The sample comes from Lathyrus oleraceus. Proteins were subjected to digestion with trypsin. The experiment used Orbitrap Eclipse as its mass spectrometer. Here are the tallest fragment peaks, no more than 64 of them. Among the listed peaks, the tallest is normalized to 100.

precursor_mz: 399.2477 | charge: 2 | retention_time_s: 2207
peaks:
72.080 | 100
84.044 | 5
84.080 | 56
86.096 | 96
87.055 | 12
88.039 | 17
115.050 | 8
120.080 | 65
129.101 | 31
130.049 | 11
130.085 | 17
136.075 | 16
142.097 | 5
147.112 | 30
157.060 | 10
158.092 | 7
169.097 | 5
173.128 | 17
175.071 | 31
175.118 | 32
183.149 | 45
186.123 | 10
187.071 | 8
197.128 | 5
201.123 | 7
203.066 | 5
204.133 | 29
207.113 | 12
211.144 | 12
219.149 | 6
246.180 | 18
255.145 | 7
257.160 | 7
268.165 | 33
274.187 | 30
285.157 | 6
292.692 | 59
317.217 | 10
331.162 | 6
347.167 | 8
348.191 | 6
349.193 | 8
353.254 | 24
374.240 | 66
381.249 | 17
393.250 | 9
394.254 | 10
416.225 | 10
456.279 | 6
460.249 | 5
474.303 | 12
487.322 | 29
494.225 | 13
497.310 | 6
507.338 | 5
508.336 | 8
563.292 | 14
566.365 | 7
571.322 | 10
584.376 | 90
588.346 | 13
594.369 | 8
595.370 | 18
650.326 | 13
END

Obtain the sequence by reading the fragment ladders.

The 2+ precursor at m/z 399.2477 corresponds to a neutral mass of 796.481 Da.

Reading from the C-terminal end, the y series starts at water plus a proton (19.018):
y1 147.112: +128.094 = K
y2 204.133: +57.021 = G
y3 317.217: +113.084 = L/I
y4 374.240: +57.023 = G
y5 487.322: +113.082 = L/I
y6 584.376: +97.054 = P
The last y ion falls 213.11 short of MH+, which corresponds to a gap that could be G + R, or N + V

Sequence with mass gaps: (213.11 Da)PLGLGK. I and L are not distinguished.

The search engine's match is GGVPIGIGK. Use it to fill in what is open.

- GGV: calculated 213.111, observed 213.11
Total: 796.481 Da calculated, 796.481 Da from the precursor.

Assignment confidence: 99%
Explained peaks: 72.080 [Imm-V], 84.080 [Imm-K-NH3], 86.096 [Imm-L/I], 87.055 [a2], 115.050 [b2], 129.101 [y1-H2O], 130.085 [y1-NH3], 147.112 [y1], 183.149 [int(PI-CO)], 186.123 [a3], 197.128 [int(VP)], 204.133 [y2], 211.144 [int(PI)], 268.165 [int(PIG)], 292.692 [y6 2+], 317.217 [y3], 374.240 [y4], 381.249 [int(PIGI)], 487.322 [y5], 584.376 [y6]
Further peaks fit a co-eluting peptide: KSDYINSIVR (3+), giving 175.118 [y1], 274.187 [y2], 331.162 [b3], 474.303 [y4], 494.225 [b4], 588.346 [y5]